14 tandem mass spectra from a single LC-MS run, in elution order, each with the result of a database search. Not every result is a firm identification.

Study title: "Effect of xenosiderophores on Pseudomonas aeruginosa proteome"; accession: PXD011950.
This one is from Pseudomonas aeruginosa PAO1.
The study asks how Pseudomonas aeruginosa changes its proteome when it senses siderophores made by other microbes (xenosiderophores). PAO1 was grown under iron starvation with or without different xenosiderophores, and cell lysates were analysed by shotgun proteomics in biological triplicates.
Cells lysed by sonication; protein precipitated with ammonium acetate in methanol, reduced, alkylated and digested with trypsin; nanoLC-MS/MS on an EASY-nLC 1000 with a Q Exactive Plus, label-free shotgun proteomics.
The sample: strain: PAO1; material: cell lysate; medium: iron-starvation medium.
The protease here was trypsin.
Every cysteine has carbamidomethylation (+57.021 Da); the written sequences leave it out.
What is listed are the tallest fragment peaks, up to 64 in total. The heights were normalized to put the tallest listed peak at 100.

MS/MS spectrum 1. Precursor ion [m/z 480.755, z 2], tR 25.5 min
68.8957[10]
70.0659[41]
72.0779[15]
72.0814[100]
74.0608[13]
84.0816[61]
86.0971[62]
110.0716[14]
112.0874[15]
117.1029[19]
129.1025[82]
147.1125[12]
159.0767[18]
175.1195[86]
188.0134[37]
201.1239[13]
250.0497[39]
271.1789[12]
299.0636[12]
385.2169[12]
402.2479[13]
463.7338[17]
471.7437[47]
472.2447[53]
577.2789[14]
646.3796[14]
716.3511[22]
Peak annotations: no assignments
Proposed sequence: no peptide assigned

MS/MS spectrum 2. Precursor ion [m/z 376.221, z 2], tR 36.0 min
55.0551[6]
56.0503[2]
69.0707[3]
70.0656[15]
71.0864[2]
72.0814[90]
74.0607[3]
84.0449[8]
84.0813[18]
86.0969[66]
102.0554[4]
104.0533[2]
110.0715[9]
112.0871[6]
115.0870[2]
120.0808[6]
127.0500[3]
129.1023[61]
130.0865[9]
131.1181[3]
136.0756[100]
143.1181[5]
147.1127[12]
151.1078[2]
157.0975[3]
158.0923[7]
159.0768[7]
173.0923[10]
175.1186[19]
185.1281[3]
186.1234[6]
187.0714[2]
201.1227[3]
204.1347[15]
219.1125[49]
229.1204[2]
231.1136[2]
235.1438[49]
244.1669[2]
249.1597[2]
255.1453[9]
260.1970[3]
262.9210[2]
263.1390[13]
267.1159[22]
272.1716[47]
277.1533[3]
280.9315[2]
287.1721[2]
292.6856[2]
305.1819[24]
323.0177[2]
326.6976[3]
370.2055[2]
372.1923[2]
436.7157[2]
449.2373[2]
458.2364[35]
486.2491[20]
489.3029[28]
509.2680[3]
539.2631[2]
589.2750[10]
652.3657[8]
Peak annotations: 147.1127: y1; 204.1347: y2; 305.1819: y3; 489.3029: y5; 652.3657: y6; 263.1390: b2; 129.1023: y1-H2O; 130.0865: y1-NH3; 186.1234: y2-H2O; 287.1721: y3-H2O; 235.1438: a2; 159.0768: internal TG; 173.0923: internal AT; 185.1281: internal IA; 249.1597: internal YI-CO; 277.1533: internal YI; 449.2373: internal YIAT; 72.0814: immonium V; 74.0607: immonium T; 84.0813: immonium K-NH3; 86.0969: immonium L/I; 136.0756: immonium Y
Proposed sequence: VYIATGK (prob. 70%)

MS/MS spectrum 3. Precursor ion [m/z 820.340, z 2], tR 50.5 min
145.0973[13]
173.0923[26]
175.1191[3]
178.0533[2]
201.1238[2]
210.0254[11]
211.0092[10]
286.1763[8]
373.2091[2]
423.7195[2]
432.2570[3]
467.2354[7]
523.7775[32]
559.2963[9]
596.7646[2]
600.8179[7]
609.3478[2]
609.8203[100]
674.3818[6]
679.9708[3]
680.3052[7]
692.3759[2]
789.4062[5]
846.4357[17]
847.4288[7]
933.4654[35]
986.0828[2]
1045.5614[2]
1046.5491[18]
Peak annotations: no assignments
Proposed sequence: unassigned

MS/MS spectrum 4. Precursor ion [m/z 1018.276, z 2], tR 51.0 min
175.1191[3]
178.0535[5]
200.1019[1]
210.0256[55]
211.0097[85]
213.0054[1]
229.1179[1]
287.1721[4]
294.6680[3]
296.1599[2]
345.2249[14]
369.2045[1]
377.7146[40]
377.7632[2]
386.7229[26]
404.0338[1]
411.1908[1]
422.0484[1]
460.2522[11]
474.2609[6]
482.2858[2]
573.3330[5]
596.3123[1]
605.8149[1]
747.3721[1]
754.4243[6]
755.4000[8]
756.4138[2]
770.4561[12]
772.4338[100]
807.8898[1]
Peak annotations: no assignments
Proposed sequence: unassigned

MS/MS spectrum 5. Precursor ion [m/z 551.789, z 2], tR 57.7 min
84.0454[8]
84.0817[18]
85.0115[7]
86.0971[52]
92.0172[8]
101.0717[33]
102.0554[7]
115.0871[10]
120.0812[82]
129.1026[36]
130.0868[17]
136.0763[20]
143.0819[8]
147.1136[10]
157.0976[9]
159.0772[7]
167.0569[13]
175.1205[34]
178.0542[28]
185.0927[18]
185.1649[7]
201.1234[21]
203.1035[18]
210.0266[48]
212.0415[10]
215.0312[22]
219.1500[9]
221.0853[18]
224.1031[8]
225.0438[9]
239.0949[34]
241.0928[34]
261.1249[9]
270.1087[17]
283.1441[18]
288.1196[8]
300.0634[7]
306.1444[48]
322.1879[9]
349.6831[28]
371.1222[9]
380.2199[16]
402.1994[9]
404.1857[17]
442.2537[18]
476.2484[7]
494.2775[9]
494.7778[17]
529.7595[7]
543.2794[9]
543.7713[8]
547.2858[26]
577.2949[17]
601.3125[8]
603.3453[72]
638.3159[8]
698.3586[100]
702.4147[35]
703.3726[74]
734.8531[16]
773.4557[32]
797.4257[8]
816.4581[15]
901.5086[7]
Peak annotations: 175.1205: y1; 601.3125: y6; 698.3586: y7; 349.6831: y7++; 797.4257: y8; 159.0772: b2; 306.1444: b3; 543.2794: p-NH3++; 120.0812: immonium F
Proposed sequence: SAFVPSANPGR (prob. 45%)
Looks chimeric with: ESAIGVATAER, charge 2, m/z 552.29; its peaks: 288.1196: b3; 476.2484: y4; 547.2858: y5; 703.3726: y7; 816.4581: y8

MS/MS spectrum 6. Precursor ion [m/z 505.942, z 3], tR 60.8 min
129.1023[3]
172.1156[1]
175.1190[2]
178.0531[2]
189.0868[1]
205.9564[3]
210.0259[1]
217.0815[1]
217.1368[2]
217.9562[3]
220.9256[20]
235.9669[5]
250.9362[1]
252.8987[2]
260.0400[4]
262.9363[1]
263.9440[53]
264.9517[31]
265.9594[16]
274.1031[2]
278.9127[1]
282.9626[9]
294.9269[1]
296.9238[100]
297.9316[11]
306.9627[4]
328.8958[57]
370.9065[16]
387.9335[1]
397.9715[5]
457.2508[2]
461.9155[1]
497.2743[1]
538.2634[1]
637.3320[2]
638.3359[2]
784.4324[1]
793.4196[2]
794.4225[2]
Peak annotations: no assignments
Proposed sequence: unassigned

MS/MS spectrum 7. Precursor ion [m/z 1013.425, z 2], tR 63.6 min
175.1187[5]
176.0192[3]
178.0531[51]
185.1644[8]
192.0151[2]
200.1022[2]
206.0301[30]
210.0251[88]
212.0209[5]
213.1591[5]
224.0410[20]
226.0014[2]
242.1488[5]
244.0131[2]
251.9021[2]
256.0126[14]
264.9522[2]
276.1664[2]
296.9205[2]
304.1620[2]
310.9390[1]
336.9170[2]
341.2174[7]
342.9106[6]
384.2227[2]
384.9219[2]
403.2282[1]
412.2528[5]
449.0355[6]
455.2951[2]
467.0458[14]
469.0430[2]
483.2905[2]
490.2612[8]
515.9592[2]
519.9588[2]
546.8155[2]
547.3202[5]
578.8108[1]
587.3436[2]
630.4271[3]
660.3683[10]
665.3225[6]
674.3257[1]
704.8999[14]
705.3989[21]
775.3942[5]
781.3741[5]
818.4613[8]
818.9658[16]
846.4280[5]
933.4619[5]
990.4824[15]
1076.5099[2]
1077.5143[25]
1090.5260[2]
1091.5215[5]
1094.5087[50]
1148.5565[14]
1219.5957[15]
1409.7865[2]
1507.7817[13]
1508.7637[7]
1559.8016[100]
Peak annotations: no assignments
Proposed sequence: unknown

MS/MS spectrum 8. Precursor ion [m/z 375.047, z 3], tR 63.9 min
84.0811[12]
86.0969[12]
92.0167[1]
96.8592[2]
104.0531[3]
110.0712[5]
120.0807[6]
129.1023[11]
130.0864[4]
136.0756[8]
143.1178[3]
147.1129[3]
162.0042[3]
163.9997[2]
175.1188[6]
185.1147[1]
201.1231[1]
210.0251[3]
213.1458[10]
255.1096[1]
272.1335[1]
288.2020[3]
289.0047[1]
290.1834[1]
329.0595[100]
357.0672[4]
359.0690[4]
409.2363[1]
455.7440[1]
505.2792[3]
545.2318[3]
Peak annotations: no assignments
Proposed sequence: unknown

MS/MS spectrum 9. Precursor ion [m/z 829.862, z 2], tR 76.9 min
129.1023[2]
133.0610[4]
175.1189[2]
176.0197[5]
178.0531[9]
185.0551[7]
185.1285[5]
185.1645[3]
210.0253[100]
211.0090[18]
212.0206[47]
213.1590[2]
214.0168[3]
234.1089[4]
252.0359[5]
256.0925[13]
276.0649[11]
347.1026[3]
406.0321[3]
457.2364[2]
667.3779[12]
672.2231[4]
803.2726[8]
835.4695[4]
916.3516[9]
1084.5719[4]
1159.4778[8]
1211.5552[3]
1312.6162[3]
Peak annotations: no assignments
Proposed sequence: no confident match

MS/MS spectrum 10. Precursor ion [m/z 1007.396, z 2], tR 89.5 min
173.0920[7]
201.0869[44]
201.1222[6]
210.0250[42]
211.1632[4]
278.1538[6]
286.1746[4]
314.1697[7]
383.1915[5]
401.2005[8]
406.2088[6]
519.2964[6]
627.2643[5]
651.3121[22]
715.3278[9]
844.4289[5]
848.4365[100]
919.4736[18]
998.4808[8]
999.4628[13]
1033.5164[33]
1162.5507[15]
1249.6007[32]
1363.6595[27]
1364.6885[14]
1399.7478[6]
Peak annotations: no assignments
Proposed sequence: no confident match

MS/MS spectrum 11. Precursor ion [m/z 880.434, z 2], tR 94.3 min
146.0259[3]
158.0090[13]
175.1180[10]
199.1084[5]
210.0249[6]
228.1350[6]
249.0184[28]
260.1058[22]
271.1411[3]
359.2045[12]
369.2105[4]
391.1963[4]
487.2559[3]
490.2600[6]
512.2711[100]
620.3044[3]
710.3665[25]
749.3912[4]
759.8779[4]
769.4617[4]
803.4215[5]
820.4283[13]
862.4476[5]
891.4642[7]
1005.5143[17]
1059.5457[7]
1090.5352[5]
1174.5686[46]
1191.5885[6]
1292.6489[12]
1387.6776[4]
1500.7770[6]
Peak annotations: no assignments
Proposed sequence: unassigned
Some peaks fit a peptide that may have been co-isolated: AIGPETWNAAYVQPSR, charge 2, m/z 880.44; its peaks: 175.1180: y1; 359.2045: y3; 749.3912: y6; 820.4283: y7; 891.4642: y8; 1005.5143: y9; 1191.5885: y10

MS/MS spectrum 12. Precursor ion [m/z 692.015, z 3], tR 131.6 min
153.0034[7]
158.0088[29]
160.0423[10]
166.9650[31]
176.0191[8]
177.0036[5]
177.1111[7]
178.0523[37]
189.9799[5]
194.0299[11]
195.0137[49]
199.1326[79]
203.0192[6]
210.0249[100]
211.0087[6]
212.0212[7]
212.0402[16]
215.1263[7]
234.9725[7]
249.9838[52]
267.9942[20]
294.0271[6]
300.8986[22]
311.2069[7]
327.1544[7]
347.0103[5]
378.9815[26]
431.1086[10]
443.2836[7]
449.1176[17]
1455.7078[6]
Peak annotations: no assignments
Proposed sequence: no peptide assigned

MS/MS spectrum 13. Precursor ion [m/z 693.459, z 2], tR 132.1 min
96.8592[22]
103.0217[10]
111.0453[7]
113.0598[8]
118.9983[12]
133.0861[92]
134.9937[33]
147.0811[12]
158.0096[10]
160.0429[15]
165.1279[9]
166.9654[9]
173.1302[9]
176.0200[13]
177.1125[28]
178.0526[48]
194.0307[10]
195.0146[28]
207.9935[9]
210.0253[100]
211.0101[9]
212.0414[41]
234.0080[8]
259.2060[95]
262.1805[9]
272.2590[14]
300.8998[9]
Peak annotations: no assignments
Proposed sequence: no confident match

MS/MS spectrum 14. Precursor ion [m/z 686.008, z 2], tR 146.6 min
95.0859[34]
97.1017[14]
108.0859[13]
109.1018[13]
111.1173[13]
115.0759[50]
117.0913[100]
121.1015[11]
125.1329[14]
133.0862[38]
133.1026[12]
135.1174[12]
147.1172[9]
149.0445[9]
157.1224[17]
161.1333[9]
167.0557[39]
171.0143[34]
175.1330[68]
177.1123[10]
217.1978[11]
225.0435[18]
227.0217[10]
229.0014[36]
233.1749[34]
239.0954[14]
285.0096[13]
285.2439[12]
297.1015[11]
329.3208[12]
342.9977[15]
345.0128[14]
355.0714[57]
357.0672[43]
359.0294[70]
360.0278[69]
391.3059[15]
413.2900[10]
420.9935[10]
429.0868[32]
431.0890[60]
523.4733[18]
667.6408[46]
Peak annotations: no assignments
Proposed sequence: no confident match